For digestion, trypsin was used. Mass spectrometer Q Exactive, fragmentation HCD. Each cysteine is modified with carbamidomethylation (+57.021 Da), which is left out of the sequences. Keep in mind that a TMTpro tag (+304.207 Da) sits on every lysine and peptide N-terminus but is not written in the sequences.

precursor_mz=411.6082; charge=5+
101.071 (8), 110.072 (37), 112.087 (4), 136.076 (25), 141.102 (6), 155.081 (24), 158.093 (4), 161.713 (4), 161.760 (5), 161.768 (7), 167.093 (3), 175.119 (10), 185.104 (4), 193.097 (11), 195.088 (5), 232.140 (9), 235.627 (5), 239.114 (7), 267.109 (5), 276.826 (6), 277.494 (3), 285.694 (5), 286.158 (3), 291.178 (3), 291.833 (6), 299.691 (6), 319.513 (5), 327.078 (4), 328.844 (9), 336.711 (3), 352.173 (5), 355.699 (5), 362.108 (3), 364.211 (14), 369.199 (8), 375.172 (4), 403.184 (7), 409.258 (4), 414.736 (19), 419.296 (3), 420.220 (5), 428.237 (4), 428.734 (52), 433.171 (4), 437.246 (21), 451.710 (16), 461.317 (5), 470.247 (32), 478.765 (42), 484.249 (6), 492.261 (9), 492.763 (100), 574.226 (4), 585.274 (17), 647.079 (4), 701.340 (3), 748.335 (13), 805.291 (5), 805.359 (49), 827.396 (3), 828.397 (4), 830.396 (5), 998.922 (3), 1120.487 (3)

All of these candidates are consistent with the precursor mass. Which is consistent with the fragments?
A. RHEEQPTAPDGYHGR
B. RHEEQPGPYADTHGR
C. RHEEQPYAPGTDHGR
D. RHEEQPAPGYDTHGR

Candidate D, RHEEQPAPGYDTHGR. Tally of matched b and y ions: 11 for A, 14 for B, 12 for C and 18 for D.

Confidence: 99%
Interpreted peaks:
* 492.763 = b5^2+
* 428.734 = b4^2+
* 805.359 = y7
* 110.072 = imm(H)
* 470.247 = y4
* 136.076 = imm(Y)
* 155.081 = int PG
* 585.274 = y5
* 451.710 = y8^2+
* 364.211 = b3^2+
* 748.335 = y6
* 175.119 = y1
* 232.140 = y2
* 328.844 = b5^3+
* 369.199 = y3
* 101.071 = imm(Q)
* 403.184 = y7^2+
* 239.114 = int TH
* 484.249 = b5-NH3^2+
* 299.691 = b2^2+
* 235.627 = y4^2+
* 195.088 = int HG
* 461.317 = b1
* 352.173 = y3-NH3
* 355.699 = b3-NH3^2+
* 420.220 = b4-NH3^2+
* 267.109 = int HE
* 433.171 = int PGYD
* 185.104 = y3^2+
* 112.087 = imm(R-NH3)
* 158.093 = y1-NH3
* 167.093 = int HG-CO
* 291.178 = b2-NH3^2+
* 286.158 = b4^3+